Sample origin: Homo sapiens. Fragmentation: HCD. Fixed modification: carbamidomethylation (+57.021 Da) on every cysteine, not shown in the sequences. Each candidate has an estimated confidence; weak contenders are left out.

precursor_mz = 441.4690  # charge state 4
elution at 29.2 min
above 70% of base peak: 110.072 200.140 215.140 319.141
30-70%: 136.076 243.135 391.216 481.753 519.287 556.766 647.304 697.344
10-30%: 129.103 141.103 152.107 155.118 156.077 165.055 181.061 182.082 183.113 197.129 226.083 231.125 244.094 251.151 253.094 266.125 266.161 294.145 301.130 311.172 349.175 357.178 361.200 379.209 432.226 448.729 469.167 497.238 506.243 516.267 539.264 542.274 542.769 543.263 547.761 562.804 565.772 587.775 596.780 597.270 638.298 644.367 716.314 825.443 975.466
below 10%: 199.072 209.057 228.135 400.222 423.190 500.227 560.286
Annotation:
- 182.082: y1
- 319.141: y2
- 432.226: y3
- 560.286: y4
- 697.344: y5
- 349.175: y5 2+
- 825.443: y6
- 481.753: y7 2+
- 539.264: y8 2+
- 596.780: y9 2+
- 647.304: y10 2+
- 243.135: b2
- 357.178: b3
- 301.130: y2-H2O
- 542.274: y4-H2O
- 543.263: y4-NH3
- 587.775: y9-H2O 2+
- 638.298: y10-H2O 2+
- 215.140: a2
- 200.140: internal-NI-CO
- 226.083: internal-EN-H2O
- 228.135: internal-NI
- 244.094: internal-EN
- 251.151: internal-IH
- 253.094: internal-DH
- 266.125: internal-HQ
- 266.161: internal-HK
- 379.209: internal-HQI
- 469.167: internal-TDDH
- 516.267: internal-HQIH
- 110.072: immonium H
- 136.076: immonium Y
Suggested sequence: LENITDDHKHQIHY - 99%
Modifications: none
Elemental formula: C77H115N23O25
Calculated mass: 1761.8434 Da
Error: +2.0 ppm
Bonds covered: 12 of 13
Protein match: Interferon-induced protein with tetratricopeptide repeats 5 (IFIT5, Q13325)
Location: 367-380
Residues the ladder does not order: L1-E2